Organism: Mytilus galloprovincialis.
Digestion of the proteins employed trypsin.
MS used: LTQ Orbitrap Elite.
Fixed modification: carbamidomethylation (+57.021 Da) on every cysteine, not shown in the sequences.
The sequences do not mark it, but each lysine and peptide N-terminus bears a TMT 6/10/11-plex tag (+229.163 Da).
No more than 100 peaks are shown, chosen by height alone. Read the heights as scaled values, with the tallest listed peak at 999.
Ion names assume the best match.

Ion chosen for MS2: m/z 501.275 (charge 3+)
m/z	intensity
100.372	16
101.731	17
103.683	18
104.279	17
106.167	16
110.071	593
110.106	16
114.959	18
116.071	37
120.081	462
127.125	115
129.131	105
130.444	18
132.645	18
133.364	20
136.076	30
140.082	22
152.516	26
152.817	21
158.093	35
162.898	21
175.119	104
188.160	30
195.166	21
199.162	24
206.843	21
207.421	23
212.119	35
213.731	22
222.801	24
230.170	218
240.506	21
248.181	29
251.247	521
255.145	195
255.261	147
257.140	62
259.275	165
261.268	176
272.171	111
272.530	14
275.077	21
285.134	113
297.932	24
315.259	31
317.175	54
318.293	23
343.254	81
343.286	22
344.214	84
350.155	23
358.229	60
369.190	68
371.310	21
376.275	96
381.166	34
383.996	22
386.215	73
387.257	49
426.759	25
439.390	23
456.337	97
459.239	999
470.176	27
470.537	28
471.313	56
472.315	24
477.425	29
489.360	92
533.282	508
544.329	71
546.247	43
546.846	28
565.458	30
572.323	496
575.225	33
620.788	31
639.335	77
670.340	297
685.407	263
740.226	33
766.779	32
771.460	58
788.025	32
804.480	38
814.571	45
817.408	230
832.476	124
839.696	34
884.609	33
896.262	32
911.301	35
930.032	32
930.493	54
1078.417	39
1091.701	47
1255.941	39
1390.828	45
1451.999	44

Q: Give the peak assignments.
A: 175.119 y1 | 272.171 y2 | 386.215 y3 | 533.282 y4 | 670.340 y5 | 817.408 y6 | 930.493 y7 | 344.214 b2 | 459.239 b3 | 572.323 b4 | 685.407 b5 | 832.476 b6 | 158.093 y1-17 | 255.145 y2-17 | 369.190 y3-17 | 544.329 a4 | 804.480 a6 | 257.140 internal FH-28 | 285.134 internal FH | 546.247 internal FHFN | 110.071 imm H | 120.081 imm F | 230.170 whole tag | 127.125 reporter | 129.131 reporter

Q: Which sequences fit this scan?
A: GGDILFHFNPR (almost certain, 99%)

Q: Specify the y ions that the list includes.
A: y1, y2, y3, y4, y5, y6 and y7.